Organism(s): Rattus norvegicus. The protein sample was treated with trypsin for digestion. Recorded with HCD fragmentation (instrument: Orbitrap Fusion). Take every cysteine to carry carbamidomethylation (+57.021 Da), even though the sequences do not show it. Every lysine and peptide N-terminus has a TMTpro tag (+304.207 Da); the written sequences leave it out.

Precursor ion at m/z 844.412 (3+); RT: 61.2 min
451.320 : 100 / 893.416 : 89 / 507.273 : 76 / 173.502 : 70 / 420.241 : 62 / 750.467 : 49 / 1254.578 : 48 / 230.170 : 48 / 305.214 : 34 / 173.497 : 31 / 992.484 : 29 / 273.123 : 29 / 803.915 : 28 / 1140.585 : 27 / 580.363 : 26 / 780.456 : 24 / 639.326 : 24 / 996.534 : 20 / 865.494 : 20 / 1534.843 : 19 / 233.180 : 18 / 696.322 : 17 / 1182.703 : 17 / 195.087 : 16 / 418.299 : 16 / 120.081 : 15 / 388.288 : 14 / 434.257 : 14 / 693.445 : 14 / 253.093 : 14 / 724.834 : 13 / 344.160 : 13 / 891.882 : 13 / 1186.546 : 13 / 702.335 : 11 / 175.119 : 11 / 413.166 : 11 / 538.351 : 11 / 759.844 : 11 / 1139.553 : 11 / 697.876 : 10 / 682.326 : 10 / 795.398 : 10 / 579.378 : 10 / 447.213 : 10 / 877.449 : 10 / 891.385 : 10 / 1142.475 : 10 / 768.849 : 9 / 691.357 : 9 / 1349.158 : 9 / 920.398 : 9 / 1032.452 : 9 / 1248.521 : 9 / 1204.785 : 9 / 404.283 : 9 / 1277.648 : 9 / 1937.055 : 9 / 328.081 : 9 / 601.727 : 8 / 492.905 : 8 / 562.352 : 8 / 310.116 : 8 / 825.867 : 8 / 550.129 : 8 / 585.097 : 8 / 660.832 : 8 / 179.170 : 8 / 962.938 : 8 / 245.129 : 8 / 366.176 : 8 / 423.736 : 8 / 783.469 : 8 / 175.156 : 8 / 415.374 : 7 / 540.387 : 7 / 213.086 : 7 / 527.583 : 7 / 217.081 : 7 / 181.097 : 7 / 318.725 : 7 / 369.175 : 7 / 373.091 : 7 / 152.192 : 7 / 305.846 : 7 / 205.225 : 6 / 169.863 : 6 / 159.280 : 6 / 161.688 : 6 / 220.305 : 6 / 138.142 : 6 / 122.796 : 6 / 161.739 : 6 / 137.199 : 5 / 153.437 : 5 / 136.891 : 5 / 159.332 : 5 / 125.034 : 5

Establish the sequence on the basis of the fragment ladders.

Precursor at m/z 844.412 and 3+, hence neutral mass 2530.214 Da.

y ions read from the C-terminal end; the starting point is water plus a proton (19.018):
y1 451.320: +432.302 = K(+304.21)
y2 580.363: +129.043 = E
y3 693.445: +113.082 = L/I
y4 750.467: +57.022 = G
y5 865.494: +115.027 = D
y6 996.534: +131.040 = M
y8 1140.585: +144.051 = a gap that fits G + S (order open)
y9 1277.648: +137.063 = H
Whole peptide (MH+) minus the last y ion: 1253.57 = unidentified residues

Start at 1.007 (a proton) and follow the b series from the N-terminus:
b1 420.241: +419.234 = D with the terminal +304.21
b2 507.273: +87.032 = S
b4 691.357: +184.084 = a gap that fits P + S (order open)
b6 893.416: +202.059 = a gap that fits A + M, or D + S (order open)
b7 992.484: +99.068 = V
b8 1139.553: +147.069 = F
b9 1254.578: +115.025 = D

Putting the steps together: DS(184.084 Da)(202.059 Da)VFDH(144.051 Da)MDGLEK. This is not a full sequence. I and L are not distinguished.

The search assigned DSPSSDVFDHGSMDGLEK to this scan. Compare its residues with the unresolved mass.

184.084: PS, 184.085 by calculation
202.059: SD, 202.059 by calculation
144.051: GS, 144.053 by calculation
Calculated mass 2530.214 Da; observed 2530.214 Da.

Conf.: 99%
Assigned peaks: 451.320 (y1), 580.363 (y2), 693.445 (y3), 750.467 (y4), 865.494 (y5), 996.534 (y6), 1140.585 (y8), 1277.648 (y9), 639.326 (y9^2), 420.241 (b1), 507.273 (b2), 691.357 (b4), 893.416 (b6), 992.484 (b7), 1139.553 (b8), 1254.578 (b9), 696.322 (b10^2), 724.834 (b11^2), 891.385 (b14^2), 562.352 (y2-H2O), 195.087 (internal HG), 253.093 (internal DH), 310.116 (internal DHG), 120.081 (F immonium), 305.214 (tag ion), 891.882 (b14^2 iso1)